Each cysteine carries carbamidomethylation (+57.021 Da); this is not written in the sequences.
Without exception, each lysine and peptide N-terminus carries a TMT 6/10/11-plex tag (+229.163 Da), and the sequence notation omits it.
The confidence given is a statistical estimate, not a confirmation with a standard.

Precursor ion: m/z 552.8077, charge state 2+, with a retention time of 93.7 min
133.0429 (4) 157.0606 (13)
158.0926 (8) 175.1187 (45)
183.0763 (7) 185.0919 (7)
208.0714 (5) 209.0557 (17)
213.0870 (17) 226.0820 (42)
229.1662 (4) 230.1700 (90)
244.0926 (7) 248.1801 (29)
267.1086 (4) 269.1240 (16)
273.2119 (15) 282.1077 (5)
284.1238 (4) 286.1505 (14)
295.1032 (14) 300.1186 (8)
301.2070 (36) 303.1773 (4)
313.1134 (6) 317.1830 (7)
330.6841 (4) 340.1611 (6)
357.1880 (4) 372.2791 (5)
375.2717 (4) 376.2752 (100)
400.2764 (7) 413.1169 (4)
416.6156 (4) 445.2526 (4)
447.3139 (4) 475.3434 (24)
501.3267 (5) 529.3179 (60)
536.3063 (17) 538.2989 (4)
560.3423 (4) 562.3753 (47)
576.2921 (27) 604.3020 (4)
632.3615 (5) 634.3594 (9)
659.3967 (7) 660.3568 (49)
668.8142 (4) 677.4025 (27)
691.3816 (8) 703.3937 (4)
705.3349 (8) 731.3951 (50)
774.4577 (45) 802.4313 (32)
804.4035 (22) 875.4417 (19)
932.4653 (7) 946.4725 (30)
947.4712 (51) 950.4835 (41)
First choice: AVEMAAQR (secure)
Modifications: only the fixed ones
Explained intensity: 41%
Bond coverage: 7 of 7
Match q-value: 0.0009
Organism: Homo sapiens
Neutral mass: 1103.601 Da
Residues the ladder does not order: none
Peak annotations: 175.1187 y1 +R, 303.1773 y2 +Q, 445.2526 y4 +AA, 576.2921 y5 +M, 705.3349 y6 +E, 804.4035 y7 +V, 301.2070 b1 +A, 400.2764 b2 +V, 529.3179 b3 +E, 660.3568 b4 +M, 731.3951 b5 +A, 802.4313 b6 +A, 158.0926 y1-17, 286.1505 y2-17, 357.1880 y3-17, 273.2119 a1, 372.2791 a2, 501.3267 a3, 632.3615 a4, 230.1700 tag ion

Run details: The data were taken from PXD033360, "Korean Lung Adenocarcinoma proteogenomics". Sample from Homo sapiens. The sample: material: lung tissue; clinical group: never-smoker lung adenocarcinoma without EGFR or ALK alteration; extract: tryptic peptides, high-pH reversed-phase fraction, global proteome; fraction: 7. Proteolytic enzyme: trypsin. Run on Q Exactive, fragmented with HCD.